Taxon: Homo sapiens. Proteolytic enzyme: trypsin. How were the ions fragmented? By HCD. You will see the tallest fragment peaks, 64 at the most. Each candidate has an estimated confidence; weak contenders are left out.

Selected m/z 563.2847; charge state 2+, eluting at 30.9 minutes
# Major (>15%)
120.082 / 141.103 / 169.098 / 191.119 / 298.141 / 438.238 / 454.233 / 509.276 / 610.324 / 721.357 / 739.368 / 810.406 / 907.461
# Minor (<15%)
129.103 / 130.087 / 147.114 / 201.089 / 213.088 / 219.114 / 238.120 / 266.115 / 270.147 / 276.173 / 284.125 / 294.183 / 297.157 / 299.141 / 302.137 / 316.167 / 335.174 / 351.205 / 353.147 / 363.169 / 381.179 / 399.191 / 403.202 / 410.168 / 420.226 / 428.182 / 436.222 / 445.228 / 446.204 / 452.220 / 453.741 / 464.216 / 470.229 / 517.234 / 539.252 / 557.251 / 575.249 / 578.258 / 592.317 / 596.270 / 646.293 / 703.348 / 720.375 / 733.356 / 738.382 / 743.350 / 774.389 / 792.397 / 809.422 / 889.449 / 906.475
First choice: AFPAQ(+0.98)TASGFK, high, 99%
Chemical formula: C52H76N12O16
Theoretical neutral mass: 1124.5502 Da
Precursor mass error: +4.1 ppm
Intensity explained: 89%
Bonds covered: 9 of 10
Protein: BAR/IMD domain-containing adapter protein 2 (BAIAP2, Q9UQB8)
Position in protein: 477-487
Observed mass: 1124.555 Da
Ions assigned: imm F 120.082 | y1-H2O 129.103 | y1-NH3 130.087 | int PA-CO 141.103 | y1 147.114 | int PA 169.098 | a2 191.119 | int AQ(+0.98) 201.089 | b2 219.114 | y2-H2O 276.173 | int AQ(+0.98)T-H2O 284.125 | y2 294.183 | int PAQ(+0.98) 298.141 | int AQ(+0.98)T 302.137 | b3 316.167 | y3 351.205 | int ASGF 363.169 | int PAQ(+0.98)T 399.191 | y4-H2O 420.226 | y4 438.238 | y9-H2O++ 445.228 | y9++ 454.233 | int PAQ(+0.98)TA 470.229 | y5 509.276 | y6-H2O 592.317 | y6 610.324 | y7-H2O 721.357 | y7 739.368 | y8-H2O 792.397 | y8 810.406 | y9-H2O 889.449 | y9 907.461